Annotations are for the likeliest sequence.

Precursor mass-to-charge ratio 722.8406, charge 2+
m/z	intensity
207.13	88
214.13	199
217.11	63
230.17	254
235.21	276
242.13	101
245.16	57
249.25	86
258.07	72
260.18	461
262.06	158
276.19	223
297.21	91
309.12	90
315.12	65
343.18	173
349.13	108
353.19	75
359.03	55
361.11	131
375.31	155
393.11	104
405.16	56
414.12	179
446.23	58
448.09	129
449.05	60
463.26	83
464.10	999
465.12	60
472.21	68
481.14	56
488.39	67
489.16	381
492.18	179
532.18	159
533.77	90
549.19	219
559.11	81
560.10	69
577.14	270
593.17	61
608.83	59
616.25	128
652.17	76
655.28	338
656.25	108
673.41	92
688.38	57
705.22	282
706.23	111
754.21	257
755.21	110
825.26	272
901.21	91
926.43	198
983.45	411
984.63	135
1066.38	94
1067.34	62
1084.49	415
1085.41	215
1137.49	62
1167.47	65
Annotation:
mz,ion
276.19,y2 +TR
405.16,y3 +E
492.18,y4 +S
655.28,y5 +Y
754.21,y6 +V
825.26,y7 +A
926.43,y8 +T
464.10,y8(2+)
983.45,y9 +G
1084.49,y10 +T
616.25,y11(2+) +M[Oxidation]
214.13,b2 +VN
361.11,b3 +M[Oxidation]
258.07,y2-H2O
343.18,b3-H2O
673.41,y12(2+) or b7-H2O
656.25,y5+i
755.21,y6+i
984.63,y9+i
1085.41,y10+i
Proposed sequence: VNM[Oxidation]TGTAVYSETR
Confidence: high
Modified residues: oxidation on M3
Calculated mass: 1443.6664 Da
Precursor mass error: +0.2 ppm
Intensity explained: 47%
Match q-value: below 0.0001
From protein: Uncharacterized isomerase YfhB (yfhB, O31570)
Protein positions: 277-289
Protein's organism: Bacillus subtilis
Observed mass: 1443.667 Da
Order not fixed by the main ion series: V1-N2, T12-R13

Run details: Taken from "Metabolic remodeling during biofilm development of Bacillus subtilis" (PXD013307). Source species: Bacillus subtilis subsp. subtilis NCIB 3610 = ATCC 6051 = DSM 10. Conditions of this sample: strain: NCIB 3610; material: pellicle biofilm cells; time: 28 h. The protein sample was treated with trypsin for digestion. Precursors were fragmented using HCD. Low-resolution MS/MS; allow 0.5 m/z on fragment masses.